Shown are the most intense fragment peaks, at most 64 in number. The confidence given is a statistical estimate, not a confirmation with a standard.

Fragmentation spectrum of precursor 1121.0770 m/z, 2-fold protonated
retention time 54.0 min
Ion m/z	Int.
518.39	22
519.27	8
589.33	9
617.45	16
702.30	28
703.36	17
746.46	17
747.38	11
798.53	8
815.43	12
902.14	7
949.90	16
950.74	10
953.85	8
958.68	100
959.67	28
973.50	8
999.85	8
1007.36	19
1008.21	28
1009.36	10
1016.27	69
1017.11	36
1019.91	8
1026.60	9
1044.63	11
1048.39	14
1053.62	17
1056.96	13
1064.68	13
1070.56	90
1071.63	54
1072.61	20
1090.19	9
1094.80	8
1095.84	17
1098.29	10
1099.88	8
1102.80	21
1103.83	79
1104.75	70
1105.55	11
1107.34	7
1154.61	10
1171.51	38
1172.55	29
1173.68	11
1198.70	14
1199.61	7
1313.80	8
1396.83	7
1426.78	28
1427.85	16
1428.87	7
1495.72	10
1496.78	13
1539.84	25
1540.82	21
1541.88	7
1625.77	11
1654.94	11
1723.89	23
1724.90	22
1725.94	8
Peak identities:
ion	m/z
y5	518.39
y6	617.45
y7	746.46
y9	973.50
y10	1070.56
y11	1198.70
y13	1426.78
y14	1539.84
y15	1654.94
y17^2	958.68
y18^2	1016.27
y19^2	1064.68
b6	702.30
b7	815.43
b10	1171.51
b12	1396.83
b13	1495.72
b15	1723.89
b9-17	1026.60
b10-17	1154.61
y5 13C	519.27
b6 13C	703.36
y10 13C	1071.63
b10 13C	1172.55
y11 13C	1199.61
y13 13C	1427.85
y14 13C	1540.82
b15 13C	1724.90
Top hit: LPDNFDINNKPQVEVSINGK 99%
Chemical formula: C98H157N27O33 | Theoretical neutral mass: 2240.1437 Da | Error: -1.9 ppm | Explained intensity: 55% | Backbone bonds with an ion: 13 of 19 | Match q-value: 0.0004 | Order taken from the database: N4-F5, S16-K20

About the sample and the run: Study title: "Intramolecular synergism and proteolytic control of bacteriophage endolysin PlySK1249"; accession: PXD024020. Organisms in this study: Streptococcus agalactiae FSL S3-026 and Streptococcus dysgalactiae subsp. equisimilis SK1249. The proteins underwent trypsin digestion. Low-resolution MS/MS; allow 0.5 m/z on fragment masses.